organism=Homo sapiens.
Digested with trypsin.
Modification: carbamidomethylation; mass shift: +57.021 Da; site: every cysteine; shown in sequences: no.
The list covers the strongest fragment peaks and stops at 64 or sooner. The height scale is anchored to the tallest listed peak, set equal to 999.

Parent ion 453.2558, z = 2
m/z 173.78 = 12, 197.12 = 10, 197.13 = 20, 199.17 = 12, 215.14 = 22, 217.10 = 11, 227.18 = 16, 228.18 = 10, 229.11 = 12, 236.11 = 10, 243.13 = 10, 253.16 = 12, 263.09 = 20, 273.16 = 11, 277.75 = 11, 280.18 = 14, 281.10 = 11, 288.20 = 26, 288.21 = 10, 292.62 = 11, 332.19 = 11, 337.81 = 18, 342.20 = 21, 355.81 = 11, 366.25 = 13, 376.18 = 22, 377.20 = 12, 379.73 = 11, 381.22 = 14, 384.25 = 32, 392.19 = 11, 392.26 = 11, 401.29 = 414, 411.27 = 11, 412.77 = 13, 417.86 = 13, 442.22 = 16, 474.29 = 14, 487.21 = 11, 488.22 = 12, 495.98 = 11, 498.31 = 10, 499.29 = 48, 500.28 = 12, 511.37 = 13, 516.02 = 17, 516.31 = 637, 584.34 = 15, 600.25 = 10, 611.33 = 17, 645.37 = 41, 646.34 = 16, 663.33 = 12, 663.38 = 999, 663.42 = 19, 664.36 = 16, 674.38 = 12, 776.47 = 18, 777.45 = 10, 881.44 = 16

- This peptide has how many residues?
  7 amino acid residues.

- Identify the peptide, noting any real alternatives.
  EIFDLIR
P(correct): 99%

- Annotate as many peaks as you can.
  - 215.14: a2
- 243.13: b2
- 288.21: y2
- 332.19: y5++
- 342.20: int. DLI
- 376.18: int. IFD
- 379.73: y6-H2O++
- 384.25: y3-NH3
- 401.29: y3
- 487.21: b4-H2O
- 498.31: y4-H2O
- 499.29: y4-NH3
- 516.31: y4
- 645.37: y5-H2O
- 646.34: y5-NH3
- 663.38: y5
- 776.47: y6